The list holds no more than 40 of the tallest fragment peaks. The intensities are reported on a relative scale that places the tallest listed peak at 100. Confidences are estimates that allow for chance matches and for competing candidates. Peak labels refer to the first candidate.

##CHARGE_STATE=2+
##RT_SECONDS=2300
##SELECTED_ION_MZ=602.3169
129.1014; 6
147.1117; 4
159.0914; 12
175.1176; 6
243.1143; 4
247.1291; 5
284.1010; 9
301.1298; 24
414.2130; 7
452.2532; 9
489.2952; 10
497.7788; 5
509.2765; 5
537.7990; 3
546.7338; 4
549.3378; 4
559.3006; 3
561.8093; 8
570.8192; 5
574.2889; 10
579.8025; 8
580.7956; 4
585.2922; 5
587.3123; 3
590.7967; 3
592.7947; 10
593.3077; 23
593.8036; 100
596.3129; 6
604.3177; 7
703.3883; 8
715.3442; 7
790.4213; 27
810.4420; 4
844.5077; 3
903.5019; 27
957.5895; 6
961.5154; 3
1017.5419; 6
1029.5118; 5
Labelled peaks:
y1+ 175.1176
y3+ 489.2952
y4+ 604.3177
y5+ 703.3883
y6+ 790.4213
y7+ 903.5019
y7++ 452.2532
y8+ 1017.5419
y8++ 509.2765
b2+ 301.1298
b3+ 414.2130
b6+ 715.3442
b8+ 1029.5118
b2-NH3+ 284.1010
p-H2O++ 593.3077
p-NH3++ 593.8036
W immonium 159.0914
Best match: WNLSVDWKR, 0.99
Mods: none
Chemical formula: C56H82N16O14
Calculated mass: 1202.6196 Da
Precursor error: -0.3 ppm

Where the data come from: Conditions of this sample: run type: standard. Fragmentation: HCD. These are synthetic peptides, not a digest.